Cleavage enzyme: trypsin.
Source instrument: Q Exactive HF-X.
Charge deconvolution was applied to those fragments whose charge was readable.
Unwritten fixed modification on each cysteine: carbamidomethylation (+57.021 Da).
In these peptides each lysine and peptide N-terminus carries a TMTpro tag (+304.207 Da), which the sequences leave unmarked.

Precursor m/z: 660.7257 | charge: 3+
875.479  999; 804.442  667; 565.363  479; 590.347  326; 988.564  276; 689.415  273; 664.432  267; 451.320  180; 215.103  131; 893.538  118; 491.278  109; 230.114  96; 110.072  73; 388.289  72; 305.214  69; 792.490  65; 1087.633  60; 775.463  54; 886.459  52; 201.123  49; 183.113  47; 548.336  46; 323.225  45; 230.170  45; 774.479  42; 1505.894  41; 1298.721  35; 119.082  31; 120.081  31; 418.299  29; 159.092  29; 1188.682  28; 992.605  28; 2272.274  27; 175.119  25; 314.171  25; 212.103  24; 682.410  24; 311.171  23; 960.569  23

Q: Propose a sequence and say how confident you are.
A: GEVVDAIVTQVNK
Estimated confidence: 99%

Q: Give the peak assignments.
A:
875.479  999 [b6]; 804.442  667 [b5]; 565.363  479 [y2]; 590.347  326 [b3]; 988.564  276 [b7]; 689.415  273 [b4]; 664.432  267 [y3]; 451.320  180 [y1]; 215.103  131 [internal VD]; 893.538  118 [y5]; 491.278  109 [b2]; 230.114  96 [internal TQ]; 110.072  73 [unknown]; 388.289  72 [unknown]; 305.214  69 [intact tag]; 792.490  65 [y4]; 1087.633  60 [b8]; 775.463  54 [y4-NH3]; 886.459  52 [unknown]; 201.123  49 [internal VT]; 183.113  47 [internal VT-H2O]; 548.336  46 [y2-NH3]; 323.225  45 [unknown]; 230.170  45 [unknown]; 774.479  42 [y4-H2O]; 1505.894  41 [unknown]; 1298.721  35 [b10-H2O]; 119.082  31 [unknown]; 120.081  31 [unknown]; 418.299  29 [unknown]; 159.092  29 [unknown]; 1188.682  28 [b9]; 992.605  28 [y6]; 2272.274  27 [unknown]; 175.119  25 [unknown]; 314.171  25 [internal VVD]; 212.103  24 [internal TQ-H2O]; 682.410  24 [unknown]; 311.171  23 [unknown]; 960.569  23 [a7]

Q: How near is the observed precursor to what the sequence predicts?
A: Theoretical m/z 660.7256; mass error +0.2 ppm.

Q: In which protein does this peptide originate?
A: DNA-directed RNA polymerase subunit (POLR2G, A0A9F2RB98), residues 82 to 94.